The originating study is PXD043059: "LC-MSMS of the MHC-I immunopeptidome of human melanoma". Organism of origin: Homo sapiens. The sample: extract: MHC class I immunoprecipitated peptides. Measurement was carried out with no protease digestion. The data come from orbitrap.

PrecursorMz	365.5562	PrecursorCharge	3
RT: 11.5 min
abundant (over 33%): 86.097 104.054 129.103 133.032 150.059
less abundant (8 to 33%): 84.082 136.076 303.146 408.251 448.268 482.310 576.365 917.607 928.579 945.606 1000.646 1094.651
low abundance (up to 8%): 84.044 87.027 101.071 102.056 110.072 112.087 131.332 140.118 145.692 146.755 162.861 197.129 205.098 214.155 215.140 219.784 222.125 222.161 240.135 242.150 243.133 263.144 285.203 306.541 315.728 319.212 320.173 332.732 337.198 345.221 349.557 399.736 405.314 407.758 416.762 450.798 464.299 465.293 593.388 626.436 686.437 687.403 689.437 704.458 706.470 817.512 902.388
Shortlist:
1. YRKKKQLM, probability 99%
Modified residues: none
Calculated mass: 1093.6430 Da
Mass error: +3.4 ppm
Matched intensity: 69%
Species: Homo sapiens
Precursor neutral mass: 1093.647 Da
Assigned peaks: 84.044 (imm(Q-NH3)), 84.082 (imm(K-NH3)), 86.097 (imm(L/I)), 101.071 (imm(Q)), 104.054 (imm(M)), 112.087 (imm(R-NH3)), 136.076 (imm(Y)), 150.059 (y1), 214.155 (QL-CO internal), 242.150 (QL internal), 263.144 (y2), 285.203 (RK internal), 303.146 (b2-NH3), 320.173 (b2), 407.758 (b6-H2O^2), 408.251 (b6-NH3^2), 416.762 (b6^2), 448.268 (b3), 464.299 (b7-H2O^2), 576.365 (b4), 704.458 (b5), 917.607 (a7), 928.579 (b7-NH3), 945.606 (b7), 1094.651 (parent)